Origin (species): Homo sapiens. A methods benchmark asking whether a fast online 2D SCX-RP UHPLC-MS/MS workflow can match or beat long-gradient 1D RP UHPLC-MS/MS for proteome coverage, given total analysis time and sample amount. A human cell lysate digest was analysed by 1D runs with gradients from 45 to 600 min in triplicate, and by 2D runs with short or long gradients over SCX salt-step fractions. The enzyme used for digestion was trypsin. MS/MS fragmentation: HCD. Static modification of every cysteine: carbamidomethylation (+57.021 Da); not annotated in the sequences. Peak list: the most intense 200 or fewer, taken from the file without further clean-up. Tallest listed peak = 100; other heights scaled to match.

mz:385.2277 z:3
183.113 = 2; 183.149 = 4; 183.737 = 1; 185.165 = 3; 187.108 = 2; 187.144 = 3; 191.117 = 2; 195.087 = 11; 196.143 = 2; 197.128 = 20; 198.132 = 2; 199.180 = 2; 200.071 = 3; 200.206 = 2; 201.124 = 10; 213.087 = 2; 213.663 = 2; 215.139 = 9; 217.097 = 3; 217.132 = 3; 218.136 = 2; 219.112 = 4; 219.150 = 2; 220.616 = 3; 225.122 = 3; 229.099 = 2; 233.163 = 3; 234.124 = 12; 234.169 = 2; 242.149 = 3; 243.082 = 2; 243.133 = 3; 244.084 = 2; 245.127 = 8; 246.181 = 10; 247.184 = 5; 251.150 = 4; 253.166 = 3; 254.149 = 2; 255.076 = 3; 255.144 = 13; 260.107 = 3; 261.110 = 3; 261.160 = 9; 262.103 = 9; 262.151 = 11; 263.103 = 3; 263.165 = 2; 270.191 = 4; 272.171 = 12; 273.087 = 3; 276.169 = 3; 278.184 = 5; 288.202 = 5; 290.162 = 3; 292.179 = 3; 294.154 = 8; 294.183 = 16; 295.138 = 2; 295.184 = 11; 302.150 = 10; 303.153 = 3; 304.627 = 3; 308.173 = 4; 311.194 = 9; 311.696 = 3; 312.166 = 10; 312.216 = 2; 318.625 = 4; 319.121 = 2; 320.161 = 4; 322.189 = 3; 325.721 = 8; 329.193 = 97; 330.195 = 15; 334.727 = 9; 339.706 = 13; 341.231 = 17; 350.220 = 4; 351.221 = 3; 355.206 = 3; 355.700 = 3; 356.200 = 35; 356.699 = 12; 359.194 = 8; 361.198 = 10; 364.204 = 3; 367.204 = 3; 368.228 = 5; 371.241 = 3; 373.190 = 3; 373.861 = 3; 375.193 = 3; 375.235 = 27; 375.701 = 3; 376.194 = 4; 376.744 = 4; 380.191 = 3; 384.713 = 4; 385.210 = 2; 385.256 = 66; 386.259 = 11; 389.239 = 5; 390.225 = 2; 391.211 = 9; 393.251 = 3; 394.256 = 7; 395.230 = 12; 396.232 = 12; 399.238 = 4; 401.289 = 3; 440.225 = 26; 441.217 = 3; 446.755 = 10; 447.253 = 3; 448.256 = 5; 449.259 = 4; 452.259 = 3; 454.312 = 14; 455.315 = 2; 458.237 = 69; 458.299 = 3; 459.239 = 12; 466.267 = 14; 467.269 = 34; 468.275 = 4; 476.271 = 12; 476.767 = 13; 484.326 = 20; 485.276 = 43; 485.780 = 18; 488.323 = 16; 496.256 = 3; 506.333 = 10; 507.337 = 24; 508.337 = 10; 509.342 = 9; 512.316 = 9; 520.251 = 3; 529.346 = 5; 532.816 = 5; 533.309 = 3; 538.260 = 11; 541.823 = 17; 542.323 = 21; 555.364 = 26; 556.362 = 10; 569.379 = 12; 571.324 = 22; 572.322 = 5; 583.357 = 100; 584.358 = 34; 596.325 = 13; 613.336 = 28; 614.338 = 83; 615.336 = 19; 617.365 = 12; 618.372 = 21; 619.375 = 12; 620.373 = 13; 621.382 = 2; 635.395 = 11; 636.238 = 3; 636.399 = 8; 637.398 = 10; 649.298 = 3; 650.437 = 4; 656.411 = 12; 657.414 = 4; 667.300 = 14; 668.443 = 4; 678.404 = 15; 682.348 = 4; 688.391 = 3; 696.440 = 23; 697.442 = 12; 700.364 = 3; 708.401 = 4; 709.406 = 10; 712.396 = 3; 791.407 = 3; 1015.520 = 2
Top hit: AIRLELQ[Deamidated]GPR
Match probability: 99%
Other candidates: -
Chemical formula: C50H88N16O15
Precursor mass error: -0.2 ppm
From protein: Nucleolin (NCL, P19338)
Protein's organism: Homo sapiens
Measured neutral mass: 1152.661 Da
Order not fixed by the main ion series: P9-R10
Fragment assignments: 583.357 -> b5, 329.193 -> y3, 458.237 -> y4, 485.276 -> y8^2+, 584.358 -> b5 isotope, 555.364 -> a5, 440.225 -> y4-H2O, 696.440 -> b6, 571.324 -> y5, 542.323 -> y9^2+ isotope, 485.780 -> y8^2+ isotope, 541.823 -> y9^2+, 341.231 -> b3, 330.195 -> y3 isotope, 454.312 -> b4, 255.144 -> y2-NH3, 476.767 -> y8-NH3^2+, 697.442 -> b6 isotope, 476.271 -> y8-H2O^2+, 272.171 -> y2, 459.239 -> y4 isotope, 556.362 -> a5 isotope, 312.166 -> y3-NH3, 512.316 -> IRLE internal, 572.322 -> y5 isotope, 532.816 -> y9-H2O^2+, 668.443 -> a6, 682.348 -> y6-H2O, 399.238 -> RLE internal, 533.309 -> y9-NH3^2+, 292.179 -> b5^2+, 441.217 -> y4-NH3, 700.364 -> y6, 455.315 -> b4 isotope, 219.150 -> b4-NH3^2+